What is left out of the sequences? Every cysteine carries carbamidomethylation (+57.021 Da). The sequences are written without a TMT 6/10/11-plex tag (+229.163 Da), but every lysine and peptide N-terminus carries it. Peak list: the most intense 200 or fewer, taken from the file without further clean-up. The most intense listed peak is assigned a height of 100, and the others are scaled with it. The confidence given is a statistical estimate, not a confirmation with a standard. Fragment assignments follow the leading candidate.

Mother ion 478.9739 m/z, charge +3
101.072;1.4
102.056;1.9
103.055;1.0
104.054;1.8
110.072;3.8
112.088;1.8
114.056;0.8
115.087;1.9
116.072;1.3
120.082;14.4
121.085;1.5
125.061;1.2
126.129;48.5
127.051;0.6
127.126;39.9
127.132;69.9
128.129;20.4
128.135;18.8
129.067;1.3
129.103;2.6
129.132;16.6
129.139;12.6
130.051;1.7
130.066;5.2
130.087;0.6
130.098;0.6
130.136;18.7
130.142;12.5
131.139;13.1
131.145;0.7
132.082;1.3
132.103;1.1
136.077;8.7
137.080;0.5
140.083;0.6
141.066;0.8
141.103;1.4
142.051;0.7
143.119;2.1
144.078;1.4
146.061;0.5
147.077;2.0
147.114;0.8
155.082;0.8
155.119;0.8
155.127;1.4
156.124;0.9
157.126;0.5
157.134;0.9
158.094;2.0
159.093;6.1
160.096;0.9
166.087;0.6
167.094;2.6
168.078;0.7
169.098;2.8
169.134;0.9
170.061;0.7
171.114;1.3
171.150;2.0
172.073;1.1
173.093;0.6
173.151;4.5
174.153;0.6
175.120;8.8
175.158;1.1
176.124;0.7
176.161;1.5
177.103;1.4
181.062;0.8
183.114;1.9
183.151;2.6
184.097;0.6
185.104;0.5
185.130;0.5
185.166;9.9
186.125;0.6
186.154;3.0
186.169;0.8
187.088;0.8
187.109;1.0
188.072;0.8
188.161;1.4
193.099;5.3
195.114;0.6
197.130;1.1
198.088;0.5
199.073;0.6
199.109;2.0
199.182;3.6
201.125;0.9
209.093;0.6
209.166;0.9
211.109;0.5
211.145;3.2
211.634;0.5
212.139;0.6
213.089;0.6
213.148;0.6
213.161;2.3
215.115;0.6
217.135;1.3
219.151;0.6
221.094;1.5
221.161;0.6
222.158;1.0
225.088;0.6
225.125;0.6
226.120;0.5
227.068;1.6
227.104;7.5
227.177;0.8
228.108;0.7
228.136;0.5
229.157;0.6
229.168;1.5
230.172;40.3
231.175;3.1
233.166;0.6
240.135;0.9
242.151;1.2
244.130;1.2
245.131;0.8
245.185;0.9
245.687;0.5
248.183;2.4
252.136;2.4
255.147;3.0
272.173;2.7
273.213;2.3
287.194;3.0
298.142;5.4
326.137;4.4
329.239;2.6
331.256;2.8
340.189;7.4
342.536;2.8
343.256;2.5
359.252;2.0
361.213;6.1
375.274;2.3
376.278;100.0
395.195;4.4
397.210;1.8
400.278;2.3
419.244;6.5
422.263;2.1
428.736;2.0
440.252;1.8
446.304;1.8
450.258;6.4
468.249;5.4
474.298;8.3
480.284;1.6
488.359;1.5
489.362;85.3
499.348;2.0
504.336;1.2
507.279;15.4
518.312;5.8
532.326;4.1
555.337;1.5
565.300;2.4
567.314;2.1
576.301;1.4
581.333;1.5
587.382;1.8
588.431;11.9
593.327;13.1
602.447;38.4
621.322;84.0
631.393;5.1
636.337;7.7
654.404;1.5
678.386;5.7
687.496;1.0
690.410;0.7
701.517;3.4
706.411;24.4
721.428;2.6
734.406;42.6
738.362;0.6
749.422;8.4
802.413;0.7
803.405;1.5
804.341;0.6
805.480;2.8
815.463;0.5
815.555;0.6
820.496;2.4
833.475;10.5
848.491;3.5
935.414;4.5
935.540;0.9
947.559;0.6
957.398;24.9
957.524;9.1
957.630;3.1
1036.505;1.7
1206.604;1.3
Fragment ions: 376.278 is y1 +K; 489.362 is y2 +I; 245.185 is y2 2+; 602.447 is y3 +I; 701.517 is y4 +V; 287.194 is b1 +G; 450.258 is b2 +Y; 507.279 is b3 +G; 621.322 is b4 +N; 734.406 is b5 +L; 833.475 is b6 +V; 359.252 is y1-NH3; 815.463 is b6-H2O; 422.263 is a2; 593.327 is a4; 706.411 is a5; 805.480 is a6; 144.078 is int(GN-CO); 172.073 is int(GN); 185.166 is int(LV-CO); 193.099 is int(YG-CO); 199.182 is int(II-CO); 213.161 is int(LV); 221.094 is int(YG); 227.177 is int(II); 228.136 is int(NL); 136.077 is immonium Y; 230.172 is cleaved tag; 126.129 is reporter ion; 127.126 is reporter ion; 127.132 is reporter ion; 128.129 is reporter ion; 128.135 is reporter ion; 129.132 is reporter ion; 129.139 is reporter ion; 130.136 is reporter ion; 130.142 is reporter ion; 131.139 is reporter ion; 131.145 is reporter ion; 137.080 is immonium Y iso1; 186.169 is int(LV-CO) iso1; 231.175 is cleaved tag iso1; 245.687 is y2 2+ iso1
Match: GYGNLVIIK
ID confidence: 95%
Other candidates: GYGNIVILK (confidence 5%)
Monoisotopic mass: 1433.9012 Da
Error: -0.9 ppm
Cleavages seen: 8 of 8
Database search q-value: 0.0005
Measured neutral mass: 1433.900 Da
Residues whose order the peaks leave open: none

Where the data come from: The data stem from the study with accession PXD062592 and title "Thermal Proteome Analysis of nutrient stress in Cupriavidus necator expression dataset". Sample organism: Cupriavidus necator H16. Recorded for this sample: strain: H16; material: cells. The digest was prepared with trypsin. MS instrument: Q Exactive. Note that fragments of known charge are reported as if singly charged.